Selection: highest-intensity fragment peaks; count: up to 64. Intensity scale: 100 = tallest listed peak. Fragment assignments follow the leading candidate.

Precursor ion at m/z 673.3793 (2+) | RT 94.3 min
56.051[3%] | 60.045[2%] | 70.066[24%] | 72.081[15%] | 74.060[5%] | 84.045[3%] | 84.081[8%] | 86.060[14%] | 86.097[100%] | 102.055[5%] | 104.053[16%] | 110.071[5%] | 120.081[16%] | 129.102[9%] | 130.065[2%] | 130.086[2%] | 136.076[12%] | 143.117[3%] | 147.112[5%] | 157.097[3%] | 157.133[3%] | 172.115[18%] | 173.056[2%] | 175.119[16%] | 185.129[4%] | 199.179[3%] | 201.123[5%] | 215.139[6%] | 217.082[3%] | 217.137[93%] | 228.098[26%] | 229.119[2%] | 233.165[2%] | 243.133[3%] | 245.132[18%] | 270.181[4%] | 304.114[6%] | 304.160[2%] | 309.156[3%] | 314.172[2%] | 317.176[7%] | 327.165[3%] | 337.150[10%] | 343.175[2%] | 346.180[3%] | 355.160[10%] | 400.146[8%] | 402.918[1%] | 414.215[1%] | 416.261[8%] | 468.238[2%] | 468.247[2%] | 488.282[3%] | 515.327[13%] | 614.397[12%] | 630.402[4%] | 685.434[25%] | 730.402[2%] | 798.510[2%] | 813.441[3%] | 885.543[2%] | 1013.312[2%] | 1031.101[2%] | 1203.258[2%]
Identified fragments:
175.119  y1 +R
416.261  y3 +LQ
515.327  y4 +V
614.397  y5 +V
685.434  y6 +A
798.510  y7 +L
885.543  y8 +S
245.132  b2 +MI
346.180  b3 +T
217.137  a2
157.133  int. LA-28
185.129  int. LA
201.123  int. SL
215.139  int. IT
217.082  int. TD
270.181  int. AVV
304.114  int. TDS
60.045  Imm-S
72.081  Imm-V
74.060  Imm-T
84.045  Imm-Q-17
86.097  Imm-L/I
104.053  Imm-M
Candidates, best first:
#1 MITDSLAVVLQR, 0.99
Modifications: none
Mass error: +0.4 ppm
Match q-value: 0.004
Protein's organism: Escherichia coli
Observed mass: 1344.744 Da
Termini: one end was not made by the enzyme

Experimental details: The sample is from Homo sapiens. Recorded for this sample: strain: SH-SY5Y; material: cell lysate tryptic digest (pooled, untreated cells); treatment: tyrosinase conversion; dose: tyrosinase:peptide 2:1. The digesting enzyme was trypsin. Acquisition was done on Q Exactive.